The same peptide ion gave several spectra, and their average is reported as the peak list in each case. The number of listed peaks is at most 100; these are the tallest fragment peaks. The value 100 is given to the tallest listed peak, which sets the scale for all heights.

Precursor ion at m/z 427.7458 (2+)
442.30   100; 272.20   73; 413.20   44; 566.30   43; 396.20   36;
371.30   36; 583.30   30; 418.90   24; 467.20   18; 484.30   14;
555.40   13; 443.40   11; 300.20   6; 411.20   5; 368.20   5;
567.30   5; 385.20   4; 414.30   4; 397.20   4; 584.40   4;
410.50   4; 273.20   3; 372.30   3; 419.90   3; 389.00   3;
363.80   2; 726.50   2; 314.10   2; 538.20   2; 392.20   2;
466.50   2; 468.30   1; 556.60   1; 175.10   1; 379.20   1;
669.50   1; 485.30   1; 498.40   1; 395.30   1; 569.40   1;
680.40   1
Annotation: y1 (175.10), y2 (272.20), y3 (371.30), y4 (442.30), y5 (555.40), y7++ (363.80), b4 (300.20), b5 (413.20), b6 (484.30), b7 (583.30), b8 (680.40), b5-NH3 (396.20), b6-NH3 (467.20), b7-NH3 (566.30), a5 (385.20), parent-H2O++ (418.90), y3 13C (372.30), b5-NH3 13C (397.20), b5 13C (414.30), y4 13C (443.40), b6-NH3 13C (468.30), b6 13C (485.30), y5 13C (556.60), b7-NH3 13C (567.30), b7 13C (584.40)
Best candidate: AGGNIAVPR
ID confidence: very high
Modifications: none | Share of listed intensity explained: 93% | Source protein: Pulmonary surfactant-associated protein A (Sftpa1, P08427) | Protein positions: 158-166 | Protein's organism: Rattus norvegicus

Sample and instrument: The sample under study is from Rattus norvegicus. The fragmentation method was CID. The fragment scans are low resolution (about ±0.5 m/z).